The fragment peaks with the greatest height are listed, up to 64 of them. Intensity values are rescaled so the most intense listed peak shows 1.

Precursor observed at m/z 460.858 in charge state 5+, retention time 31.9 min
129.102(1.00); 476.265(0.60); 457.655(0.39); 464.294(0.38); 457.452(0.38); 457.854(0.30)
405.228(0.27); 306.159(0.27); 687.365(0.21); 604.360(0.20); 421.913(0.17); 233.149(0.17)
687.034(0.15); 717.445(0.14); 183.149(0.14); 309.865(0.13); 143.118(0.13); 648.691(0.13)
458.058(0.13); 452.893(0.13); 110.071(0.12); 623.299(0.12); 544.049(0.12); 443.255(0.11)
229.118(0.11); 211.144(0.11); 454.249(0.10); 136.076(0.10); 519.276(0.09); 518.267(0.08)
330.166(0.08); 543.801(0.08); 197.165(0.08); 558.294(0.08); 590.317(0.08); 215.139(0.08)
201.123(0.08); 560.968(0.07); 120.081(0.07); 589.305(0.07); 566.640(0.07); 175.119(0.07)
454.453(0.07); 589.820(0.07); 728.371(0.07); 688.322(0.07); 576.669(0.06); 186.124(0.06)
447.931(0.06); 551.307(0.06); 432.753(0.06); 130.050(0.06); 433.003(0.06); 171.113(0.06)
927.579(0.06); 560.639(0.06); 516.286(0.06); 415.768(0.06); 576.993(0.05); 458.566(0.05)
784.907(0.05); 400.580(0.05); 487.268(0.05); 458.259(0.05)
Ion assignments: {"175.119": "y1", "306.159": "y2", "309.865": "y8^3", "405.228": "y3", "415.768": "y7^2", "457.452": "p-NH3^5", "457.655": "p-NH3^5 13C", "457.854": "p-NH3^5 13C2", "458.058": "p-NH3^5 13C3", "458.566": "b12^3", "464.294": "y8^2", "476.265": "y4", "576.669": "y15^3", "604.360": "y5", "623.299": "b11^2", "648.691": "y17^3", "687.034": "y18^3", "687.365": "y18^3 13C", "717.445": "y6", "927.579": "y8"}
Plausible peptides: {"KLDSEDKDKEGKPLLKAVMR": 0.99}
Modified residues: none
Elemental formula: C99H174N28O32S
Calculated monoisotopic mass: 2299.2570 Da
Bond coverage: 12 of 19
Protein: Elongation factor 2 (EEF2, P13639)
Protein's organism: Homo sapiens
Neutral mass: 2299.254 Da

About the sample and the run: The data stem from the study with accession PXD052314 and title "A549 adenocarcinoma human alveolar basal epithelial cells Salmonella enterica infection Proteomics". Species in the dataset: Escherichia coli and Homo sapiens. Sample details: strain: A549; material: cells. Digestion protocol: none (no protease). The measurements used Orbitrap Exploris 480 as the mass spectrometer and HCD for fragmentation.